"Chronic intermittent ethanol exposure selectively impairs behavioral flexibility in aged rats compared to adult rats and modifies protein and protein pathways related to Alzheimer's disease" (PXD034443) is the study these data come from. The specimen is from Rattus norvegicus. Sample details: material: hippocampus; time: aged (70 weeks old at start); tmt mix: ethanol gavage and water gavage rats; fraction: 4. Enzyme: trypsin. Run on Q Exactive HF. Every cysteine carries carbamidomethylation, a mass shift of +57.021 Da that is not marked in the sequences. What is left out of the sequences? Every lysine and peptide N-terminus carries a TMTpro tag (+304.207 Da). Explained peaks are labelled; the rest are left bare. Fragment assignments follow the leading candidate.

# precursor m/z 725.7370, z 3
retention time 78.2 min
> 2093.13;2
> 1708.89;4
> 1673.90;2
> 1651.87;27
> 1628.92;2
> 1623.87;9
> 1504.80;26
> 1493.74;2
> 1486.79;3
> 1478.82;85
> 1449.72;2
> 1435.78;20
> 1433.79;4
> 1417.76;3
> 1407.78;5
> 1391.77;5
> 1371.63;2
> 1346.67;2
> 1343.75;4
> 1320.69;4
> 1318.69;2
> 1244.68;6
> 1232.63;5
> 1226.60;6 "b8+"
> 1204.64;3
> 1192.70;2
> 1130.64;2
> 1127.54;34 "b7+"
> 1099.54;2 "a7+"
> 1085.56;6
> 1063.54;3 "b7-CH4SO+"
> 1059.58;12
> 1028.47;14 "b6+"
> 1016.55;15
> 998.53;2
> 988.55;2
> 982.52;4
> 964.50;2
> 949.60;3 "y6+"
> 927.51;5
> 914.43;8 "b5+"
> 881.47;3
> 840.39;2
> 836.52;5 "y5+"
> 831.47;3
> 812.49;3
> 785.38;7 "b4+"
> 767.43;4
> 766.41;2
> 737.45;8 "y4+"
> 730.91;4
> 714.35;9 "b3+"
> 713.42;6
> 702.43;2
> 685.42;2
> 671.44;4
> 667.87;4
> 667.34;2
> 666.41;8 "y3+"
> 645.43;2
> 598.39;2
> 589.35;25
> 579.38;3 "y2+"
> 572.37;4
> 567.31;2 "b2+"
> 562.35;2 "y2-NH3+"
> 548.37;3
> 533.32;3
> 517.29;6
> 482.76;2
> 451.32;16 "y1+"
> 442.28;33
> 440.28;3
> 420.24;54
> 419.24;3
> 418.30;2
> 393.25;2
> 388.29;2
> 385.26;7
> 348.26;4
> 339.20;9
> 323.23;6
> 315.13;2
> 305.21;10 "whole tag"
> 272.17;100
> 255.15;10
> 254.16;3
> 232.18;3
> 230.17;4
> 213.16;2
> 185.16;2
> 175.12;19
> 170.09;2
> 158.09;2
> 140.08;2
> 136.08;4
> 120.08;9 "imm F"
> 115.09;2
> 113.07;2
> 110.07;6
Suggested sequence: FDM(ox)AENVVIVASQK (confidence 98%)
Molecular formula: C84[13C]14H161N19[15N]4O29S
Precursor error: -0.5 ppm
Bond coverage: 12 of 13
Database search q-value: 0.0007
Precursor neutral mass: 2174.189 Da
Residues the ladder does not order: F1-D2